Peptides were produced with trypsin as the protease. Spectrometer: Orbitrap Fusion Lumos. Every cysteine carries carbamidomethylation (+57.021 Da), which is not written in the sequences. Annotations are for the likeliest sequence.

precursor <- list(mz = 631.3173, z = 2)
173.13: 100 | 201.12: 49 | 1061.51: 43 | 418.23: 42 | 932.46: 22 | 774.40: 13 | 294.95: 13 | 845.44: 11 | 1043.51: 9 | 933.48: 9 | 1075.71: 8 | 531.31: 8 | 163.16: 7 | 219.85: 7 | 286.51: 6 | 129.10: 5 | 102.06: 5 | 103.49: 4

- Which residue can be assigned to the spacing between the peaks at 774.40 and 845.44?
  The match is alanine (A): gap 71.04, residue mass 71.04.

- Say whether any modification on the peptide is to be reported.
  The answer is no.

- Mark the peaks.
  {"418.23": "y4", "531.31": "y5", "774.40": "y7", "845.44": "y8", "932.46": "y9", "1061.51": "y10", "201.12": "b2", "129.10": "y1-H2O", "1043.51": "y10-H2O", "173.13": "a2", "102.06": "E immonium"}

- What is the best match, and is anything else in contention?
  TVESAENLPSSK (99%)